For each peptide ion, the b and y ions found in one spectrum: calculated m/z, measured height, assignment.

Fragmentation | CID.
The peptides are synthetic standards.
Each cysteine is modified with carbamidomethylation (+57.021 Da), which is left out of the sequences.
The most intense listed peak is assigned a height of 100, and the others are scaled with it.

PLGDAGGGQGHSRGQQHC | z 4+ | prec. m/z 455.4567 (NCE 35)
    1034.46=1 "b12"
    872.38=1 "y7"
    861.38=1 "y17++"
    810.37=1 "b10"
    804.84=5 "y16++"
    776.33=3 "y15++"
    753.35=2 "b9"
    752.36=5 "b16++"
    718.81=14 "y14++"
    688.33=1 "b15++"
    683.29=29 "y13++"
    654.78=15 "y12++"
    626.27=9 "y11++"
    625.29=1 "b8"
    624.30=1 "b14++"
    595.79=1 "b13++"
    572.22=2 "y4"
    547.59=24 "b17+++"
    536.89=100 "y16+++"
    533.73=18 "y9++"
    517.89=7 "y15+++"
    517.74=7 "b12++"
    511.25=4 "b6"
    505.22=7 "y8++"
    501.91=2 "b16+++"
    479.54=41 "y14+++"
    474.22=2 "b11++"
    459.22=1 "b15+++"
    455.87=1 "y13+++"
    444.17=7 "y3"
    436.86=19 "y12+++"
    417.85=2 "y11+++"
    416.53=1 "b14+++"
    398.84=3 "y10+++"
    397.53=2 "b13+++"
    393.18=5 "y6++"
    383.19=6 "b4"
    356.16=3 "y9+++"
    337.15=3 "y8+++"
    316.11=1 "y2"
    315.13=1 "y5++"
    268.17=1 "b3"
    262.45=1 "y6+++"
    222.59=1 "y3++"
    211.14=8 "b2"
    179.05=8 "y1"

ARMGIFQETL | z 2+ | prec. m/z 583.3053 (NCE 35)
    1094.57=1 "y9"
    1034.51=6 "b9"
    938.47=8 "y8"
    933.46=25 "b8"
    807.42=3 "y7"
    804.42=23 "b7"
    750.40=1 "y6"
    676.36=18 "b6"
    637.32=15 "y5"
    529.29=30 "b5"
    517.76=100 "b9++"
    490.25=7 "y4"
    467.23=9 "b8++"
    416.21=2 "b4"
    402.71=2 "b7++"
    362.19=5 "y3"
    359.19=4 "b3"
    338.68=1 "b6++"
    265.15=1 "b5++"
    233.15=10 "y2"
    228.15=5 "b2"

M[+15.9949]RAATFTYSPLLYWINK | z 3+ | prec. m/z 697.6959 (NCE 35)
    1531.76=1 "b13"
    1397.75=1 "y11"
    1368.70=1 "b12"
    1296.70=2 "y10"
    1255.61=1 "b11"
    1142.53=1 "b10"
    1133.64=17 "y9"
    1046.60=70 "y8"
    1045.48=32 "b9"
    972.99=10 "b16++"
    972.52=10 "y16++"
    958.45=19 "b8"
    949.55=9 "y7"
    915.97=39 "b15++"
    894.47=2 "y15++"
    859.42=24 "b14++"
    858.95=2 "y14++"
    836.47=25 "y6"
    823.43=2 "y13++"
    795.38=16 "b7"
    766.38=52 "b13++"
    723.38=56 "y5"
    694.33=1 "b6"
    684.85=71 "b12++"
    648.85=13 "y10++"
    628.31=23 "b11++"
    571.77=3 "b10++"
    567.32=37 "y9++"
    560.32=53 "y4"
    547.27=5 "b5"
    523.81=100 "y8++"
    479.73=11 "b8++"
    475.28=1 "y7++"
    446.22=1 "b4"
    418.74=1 "y6++"
    398.19=6 "b7++"
    375.18=4 "b3"
    374.24=10 "y3"
    362.19=1 "y5++"
    347.67=1 "b6++"
    304.14=1 "b2"
    274.14=1 "b5++"
    261.16=8 "y2"
    223.61=1 "b4++"

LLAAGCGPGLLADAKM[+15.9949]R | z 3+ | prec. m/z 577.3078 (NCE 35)
    1209.63=1 "b13"
    1023.57=1 "b11"
    990.54=1 "y9"
    933.52=1 "y8"
    910.48=1 "b10"
    820.43=1 "y7"
    808.92=3 "y16++"
    797.40=1 "b9"
    778.40=1 "b16++"
    752.37=100 "y15++"
    740.38=1 "b8"
    716.86=25 "y14++"
    707.35=1 "y6"
    681.34=29 "y13++"
    652.83=5 "y12++"
    643.32=1 "b7"
    636.31=1 "y5"
    586.30=1 "b6"
    572.81=1 "y11++"
    544.30=2 "y10++"
    521.29=1 "y4"
    467.26=1 "y8++"
    450.25=1 "y3"
    426.27=1 "b5"
    410.72=1 "y7++"
    369.25=3 "b4"
    354.18=1 "y6++"
    322.15=1 "y2"
    318.66=1 "y5++"
    298.21=5 "b3"
    261.15=1 "y4++"
    227.18=9 "b2"
    225.63=1 "y3++"
    175.12=1 "y1"

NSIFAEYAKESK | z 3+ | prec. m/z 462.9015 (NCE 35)
    1024.51=1 "b9"
    925.46=1 "y8"
    896.41=1 "b8"
    854.43=1 "y7"
    825.38=1 "b7"
    725.38=3 "y6"
    662.31=1 "b6"
    636.83=9 "y11++"
    620.80=2 "b11++"
    593.31=38 "y10++"
    577.28=2 "b10++"
    562.32=1 "y5"
    536.77=100 "y9++"
    512.76=1 "b9++"
    491.28=1 "y4"
    462.23=1 "b4"
    427.72=3 "y7++"
    363.20=6 "y6++"
    363.19=6 "y3"
    315.17=11 "b3"
    246.14=1 "y4++"
    234.14=6 "y2"
    202.08=6 "b2"
    182.10=1 "y3++"
    147.11=1 "y1"

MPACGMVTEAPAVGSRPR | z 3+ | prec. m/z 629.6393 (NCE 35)
    1459.64=1 "b15"
    1315.58=1 "b13"
    1216.52=1 "b12"
    1048.43=2 "b10"
    977.39=5 "b9"
    910.52=1 "y9"
    878.44=100 "y17++"
    856.90=1 "b17++"
    848.35=1 "b8"
    839.48=2 "y8"
    829.91=93 "y16++"
    808.37=3 "b16++"
    794.39=66 "y15++"
    747.30=4 "b7"
    742.43=1 "y7"
    714.37=75 "y14++"
    685.86=14 "y13++"
    671.39=2 "y6"
    648.23=3 "b6"
    620.34=31 "y12++"
    572.33=7 "y5"
    570.81=15 "y11++"
    520.29=7 "y10++"
    517.19=3 "b5"
    515.30=2 "y4"
    460.17=7 "b4"
    455.76=30 "y9++"
    428.27=1 "y3"
    420.25=7 "y8++"
    336.20=1 "y6++"
    300.14=10 "b3"
    286.67=1 "y5++"
    272.17=2 "y2"
    258.16=1 "y4++"
    229.10=3 "b2"
    214.64=1 "y3++"

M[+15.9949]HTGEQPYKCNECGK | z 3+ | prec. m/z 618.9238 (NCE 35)
    1491.60=1 "b12"
    1469.61=1 "y12"
    1283.55=1 "y10"
    1248.51=1 "b10"
    1155.49=4 "y9"
    1088.48=1 "b9"
    1058.44=2 "y8"
    960.39=4 "b8"
    895.38=7 "y7"
    854.83=14 "b14++"
    854.36=14 "y14++"
    826.32=2 "b13++"
    797.32=1 "b7"
    785.83=100 "y13++"
    767.28=16 "y6"
    746.30=6 "b12++"
    735.31=53 "y12++"
    706.80=2 "y11++"
    700.27=10 "b6"
    681.78=1 "b11++"
    642.28=12 "y10++"
    624.76=1 "b10++"
    607.25=18 "y5"
    578.25=16 "y9++"
    572.21=9 "b5"
    544.75=1 "b9++"
    529.72=1 "y8++"
    493.21=1 "y4"
    480.70=1 "b8++"
    448.19=4 "y7++"
    443.17=1 "b4"
    399.17=1 "b7++"
    386.15=3 "b3"
    384.14=2 "y6++"
    364.16=7 "y3"
    350.64=1 "b6++"
    304.13=1 "y5++"
    285.10=24 "b2"
    247.11=1 "y4++"
    222.09=1 "b4++"
    204.13=3 "y2"

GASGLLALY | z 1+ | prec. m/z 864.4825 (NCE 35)
    736.42=3 "y7"
    683.41=100 "b8"
    649.39=1 "y6"
    592.37=1 "y5"
    570.32=38 "b7"
    499.29=10 "b6"
    479.29=2 "y4"
    386.20=2 "b5"
    366.20=1 "y3"
    295.17=1 "y2"
    273.12=1 "b4"

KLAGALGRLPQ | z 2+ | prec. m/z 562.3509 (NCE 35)
    995.60=40 "y10"
    977.63=2 "b10"
    882.52=100 "y9"
    880.57=29 "b9"
    811.48=43 "y8"
    767.49=8 "b8"
    754.46=14 "y7"
    683.42=40 "y6"
    611.39=3 "b7"
    570.34=45 "y5"
    554.37=27 "b6"
    513.31=5 "y4"
    498.30=10 "y10++"
    489.32=15 "b10++"
    441.28=15 "b5"
    440.79=2 "b9++"
    406.24=1 "y8++"
    384.25=1 "b8++"
    377.73=1 "y7++"
    370.24=4 "b4"
    357.21=4 "y3"
    342.21=2 "y6++"
    313.22=9 "b3"
    306.20=1 "b7++"
    244.13=23 "y2"
    242.19=8 "b2"
    221.14=1 "b5++"

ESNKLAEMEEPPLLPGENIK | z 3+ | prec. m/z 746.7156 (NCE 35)
    1581.78=1 "b14"
    1206.67=1 "y11"
    1161.51=26 "b10"
    1077.63=10 "y10"
    989.97=5 "b18++"
    980.58=9 "y9"
    932.95=1 "b17++"
    903.42=4 "b8"
    890.46=1 "y16++"
    883.52=3 "y8"
    868.43=1 "b16++"
    798.40=1 "y14++"
    791.40=19 "b14++"
    772.38=5 "b7"
    770.44=5 "y7"
    734.85=9 "b13++"
    733.88=2 "y13++"
    678.31=8 "b12++"
    668.36=3 "y12++"
    657.36=30 "y6"
    643.34=3 "b6"
    629.78=3 "b11++"
    603.84=6 "y11++"
    581.26=10 "b10++"
    572.30=3 "b5"
    560.30=1 "y5"
    539.32=100 "y10++"
    516.74=2 "b9++"
    503.28=1 "y4"
    490.79=1 "y9++"
    459.22=1 "b4"
    452.22=1 "b8++"
    442.27=2 "y8++"
    386.70=1 "b7++"
    385.72=1 "y7++"
    374.24=1 "y3"
    329.18=4 "y6++"
    322.17=1 "b6++"
    286.66=1 "b5++"
    260.20=1 "y2"
    252.14=1 "y4++"
    230.11=1 "b4++"
    217.08=1 "b2"

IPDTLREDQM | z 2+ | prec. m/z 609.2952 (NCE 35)
    1104.50=15 "y9"
    1068.53=5 "b9"
    1007.45=18 "y8"
    940.47=15 "b8"
    892.42=13 "y7"
    825.45=3 "b7"
    791.37=7 "y6"
    696.40=4 "b6"
    678.29=8 "y5"
    552.75=100 "y9++"
    540.30=2 "b5"
    534.77=13 "b9++"
    522.19=2 "y4"
    504.23=1 "y8++"
    470.74=6 "b8++"
    446.71=1 "y7++"
    427.22=3 "b4"
    413.23=1 "b7++"
    396.19=6 "y6++"
    393.14=1 "y3"
    326.17=3 "b3"
    278.12=5 "y2"
    211.14=2 "b2"

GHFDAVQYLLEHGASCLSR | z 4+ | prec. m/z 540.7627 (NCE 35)
    1031.49=1 "b9"
    993.46=1 "b18++"
    983.48=2 "y17++"
    949.95=1 "b17++"
    918.41=8 "b8"
    909.94=1 "y16++"
    893.40=4 "b16++"
    887.42=1 "y8"
    852.43=1 "y15++"
    813.39=3 "b15++"
    769.87=19 "b14++"
    767.38=38 "y13++"
    755.35=10 "b7"
    750.36=2 "y7"
    734.35=14 "b13++"
    705.84=7 "b12++"
    703.35=100 "y12++"
    701.67=7 "y18+++"
    662.64=6 "b18+++"
    655.99=7 "y17+++"
    637.31=2 "b11++"
    633.63=6 "b17+++"
    627.29=25 "b6"
    622.30=62 "y5"
    621.82=62 "y11++"
    606.96=1 "y16+++"
    595.94=4 "b16+++"
    572.79=9 "b10++"
    568.62=1 "y15+++"
    565.27=52 "y10++"
    535.27=4 "y4"
    528.22=16 "b5"
    516.25=29 "b9++"
    513.58=31 "b14+++"
    511.92=58 "y13+++"
    508.73=18 "y9++"
    489.91=7 "b13+++"
    469.23=15 "y12+++"
    459.71=32 "b8++"
    457.18=1 "b4"
    444.21=2 "y8++"
    414.88=5 "y11+++"
    378.18=29 "b7++"
    377.19=2 "y10+++"
    375.24=10 "y3"
    347.17=1 "y6++"
    342.16=2 "b3"
    339.49=1 "y9+++"
    314.15=17 "b6++"
    311.65=9 "y5++"
    268.14=3 "y4++"
    264.61=1 "b5++"
    262.15=7 "y2"
    229.10=3 "b4++"
    195.09=2 "b2"
    188.12=1 "y3++"
    175.12=2 "y1"

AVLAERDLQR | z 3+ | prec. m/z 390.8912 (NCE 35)
    1000.55=1 "y8"
    868.49=1 "b8"
    755.40=1 "b7"
    550.31=1 "y9++"
    531.29=1 "y4"
    500.78=100 "y8++"
    498.78=1 "b9++"
    484.28=1 "b5"
    444.24=12 "y7++"
    434.75=1 "b8++"
    416.26=1 "y3"
    408.72=2 "y6++"
    355.23=1 "b4"
    344.20=1 "y5++"
    320.69=1 "b6++"
    303.18=1 "y2"
    284.20=2 "b3"
    266.15=1 "y4++"
    208.63=1 "y3++"
    175.12=1 "y1"
    171.11=9 "b2"